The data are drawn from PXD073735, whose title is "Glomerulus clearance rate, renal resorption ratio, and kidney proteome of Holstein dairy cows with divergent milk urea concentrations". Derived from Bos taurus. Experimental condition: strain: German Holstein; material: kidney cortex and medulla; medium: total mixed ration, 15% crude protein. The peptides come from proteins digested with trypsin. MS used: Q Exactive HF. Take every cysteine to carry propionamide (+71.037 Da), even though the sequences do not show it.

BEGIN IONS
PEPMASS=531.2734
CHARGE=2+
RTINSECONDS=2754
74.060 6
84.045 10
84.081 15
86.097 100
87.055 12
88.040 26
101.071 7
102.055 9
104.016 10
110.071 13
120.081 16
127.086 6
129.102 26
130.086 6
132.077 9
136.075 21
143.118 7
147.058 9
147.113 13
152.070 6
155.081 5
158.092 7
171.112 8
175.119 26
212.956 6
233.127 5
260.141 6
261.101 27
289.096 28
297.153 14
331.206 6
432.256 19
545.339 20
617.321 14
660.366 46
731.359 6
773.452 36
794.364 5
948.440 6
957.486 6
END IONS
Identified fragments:
86.097 → imm(L/I)
660.366 → y6
773.452 → y7
289.096 → b2
261.101 → a2
88.040 → imm(D)
175.119 → y1
545.339 → y5
432.256 → y4
87.055 → a1
158.092 → y1-NH3
331.206 → y3
74.060 → imm(T)
Best hit: NCIDITGVR [confident]
PTMs: only the fixed ones
Elemental formula: C43H76N14O15S
Theoretical neutral mass: 1060.5335 Da
Intensity explained: 58%
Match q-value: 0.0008
From protein: LMAN2 protein (LMAN2, A6QP36)
Organism: Bos taurus
Neutral mass: 1060.532 Da